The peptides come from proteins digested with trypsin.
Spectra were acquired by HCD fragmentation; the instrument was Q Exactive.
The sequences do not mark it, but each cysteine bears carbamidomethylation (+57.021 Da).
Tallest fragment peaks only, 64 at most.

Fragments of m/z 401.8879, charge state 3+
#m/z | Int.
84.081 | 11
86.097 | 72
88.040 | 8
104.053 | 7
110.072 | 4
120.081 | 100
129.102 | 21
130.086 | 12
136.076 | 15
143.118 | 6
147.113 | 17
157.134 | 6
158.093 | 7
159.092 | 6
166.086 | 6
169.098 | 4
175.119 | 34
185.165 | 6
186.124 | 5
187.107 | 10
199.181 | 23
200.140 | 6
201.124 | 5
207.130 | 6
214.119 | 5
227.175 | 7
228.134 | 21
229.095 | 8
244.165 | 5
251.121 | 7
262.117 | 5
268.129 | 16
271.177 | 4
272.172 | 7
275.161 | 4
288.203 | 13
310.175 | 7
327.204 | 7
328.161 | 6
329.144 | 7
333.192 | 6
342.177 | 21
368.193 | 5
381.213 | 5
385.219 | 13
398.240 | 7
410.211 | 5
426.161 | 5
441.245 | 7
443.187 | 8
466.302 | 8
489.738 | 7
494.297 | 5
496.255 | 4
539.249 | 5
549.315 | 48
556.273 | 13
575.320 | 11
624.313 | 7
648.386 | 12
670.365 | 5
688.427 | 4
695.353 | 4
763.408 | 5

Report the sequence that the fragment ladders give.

The precursor appears at m/z 401.8879 with charge 3+; its neutral mass is 1202.642 Da.

y-ion ladder, read starting at the C-terminus, from H2O plus a proton (19.018):
y1 175.119: +156.101 = R
y2 288.203: +113.084 = L/I
y4 549.315: +261.112 = maybe F + N; order not shown
y5 648.386: +99.071 = V
y6 763.408: +115.022 = D
What remains between the final y ion and the whole peptide (MH+)? 440.24 = an open gap

b ladder from the N-terminus, baseline proton = 1.007:
b2 228.134: +227.127 = maybe A + R, or L/I + N, or Q + V; order not shown
b3 342.177: +114.043 = N
b4 441.245: +99.068 = V
b5 556.273: +115.028 = D

That gives {227.127}NVDV{261.112}LR; these steps do not settle the rest. Leu and Ile weigh the same, so both are written L.

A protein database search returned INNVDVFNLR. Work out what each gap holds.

- IN: calculated 227.127, observed 227.127
- FN: calculated 261.111, observed 261.112
Total: 1202.641 Da calculated, 1202.642 Da from the precursor.

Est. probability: 0.99
Identified fragments: 86.097 -> L/I immonium; 88.040 -> D immonium; 120.081 -> F immonium; 158.093 -> y1-NH3+; 175.119 -> y1+; 186.124 -> internal NV-CO; 200.140 -> a2+; 214.119 -> internal NV; 228.134 -> b2+; 229.095 -> internal NN; 262.117 -> internal FN; 271.177 -> y2-NH3+; 275.161 -> y4++; 288.203 -> y2+; 328.161 -> internal NNV; 329.144 -> internal NVD; 342.177 -> b3+; 385.219 -> y3-NH3+; 441.245 -> b4+; 443.187 -> internal NNVD; 539.249 -> b5-NH3+; 549.315 -> y4+; 556.273 -> b5+; 648.386 -> y5+; 763.408 -> y6+